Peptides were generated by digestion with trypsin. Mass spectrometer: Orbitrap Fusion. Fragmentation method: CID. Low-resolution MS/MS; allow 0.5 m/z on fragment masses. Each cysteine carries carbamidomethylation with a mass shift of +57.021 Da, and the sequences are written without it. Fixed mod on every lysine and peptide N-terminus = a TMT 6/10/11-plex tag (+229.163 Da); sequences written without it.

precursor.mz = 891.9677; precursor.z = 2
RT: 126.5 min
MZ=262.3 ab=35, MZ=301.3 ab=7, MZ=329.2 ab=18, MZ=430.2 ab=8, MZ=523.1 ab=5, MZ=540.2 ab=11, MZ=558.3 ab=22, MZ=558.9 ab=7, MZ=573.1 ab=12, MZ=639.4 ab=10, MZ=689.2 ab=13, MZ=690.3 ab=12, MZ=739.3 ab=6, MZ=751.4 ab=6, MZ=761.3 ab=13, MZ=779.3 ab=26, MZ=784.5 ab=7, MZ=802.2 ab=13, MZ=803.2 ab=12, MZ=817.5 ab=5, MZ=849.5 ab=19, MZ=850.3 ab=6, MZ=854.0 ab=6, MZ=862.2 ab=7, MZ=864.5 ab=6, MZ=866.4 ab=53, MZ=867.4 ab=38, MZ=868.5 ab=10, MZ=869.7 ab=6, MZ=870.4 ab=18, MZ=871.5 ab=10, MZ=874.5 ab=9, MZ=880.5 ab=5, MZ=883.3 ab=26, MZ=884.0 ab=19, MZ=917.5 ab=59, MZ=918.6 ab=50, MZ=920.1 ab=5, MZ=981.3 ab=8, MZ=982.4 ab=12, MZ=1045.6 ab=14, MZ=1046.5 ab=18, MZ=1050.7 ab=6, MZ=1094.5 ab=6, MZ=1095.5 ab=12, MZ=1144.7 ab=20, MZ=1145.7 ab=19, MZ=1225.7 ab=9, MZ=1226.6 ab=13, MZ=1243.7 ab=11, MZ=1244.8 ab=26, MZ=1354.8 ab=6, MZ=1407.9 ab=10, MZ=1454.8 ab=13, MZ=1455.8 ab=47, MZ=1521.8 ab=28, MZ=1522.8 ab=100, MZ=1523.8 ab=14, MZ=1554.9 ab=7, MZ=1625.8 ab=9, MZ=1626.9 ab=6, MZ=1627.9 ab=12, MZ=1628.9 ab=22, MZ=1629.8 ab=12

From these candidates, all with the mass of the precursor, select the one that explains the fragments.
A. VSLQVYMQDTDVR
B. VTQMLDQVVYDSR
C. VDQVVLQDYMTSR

B, sequence VTQMLDQVVYDSR. b and y ion matches: 4 for A, 18 for B and 5 for C.

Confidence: almost certain, 99%
Interpreted peaks: 262.3 y2 | 301.3 a1 | 329.2 b1 | 430.2 b2 | 523.1 y4-NH3 | 540.2 y4 | 558.3 b3 | 639.4 y5 | 689.2 b4 | 784.5 b5-H2O | 849.5 y7-NH3 | 850.3 y7-NH3 isotope | 866.4 y7 | 917.5 b6 | 981.3 y8 | 1045.6 b7 | 1094.5 y9 | 1144.7 b8 | 1225.7 y10 or b9-H2O | 1226.6 b9-NH3 | 1243.7 b9 | 1454.8 y12 | 1521.8 b11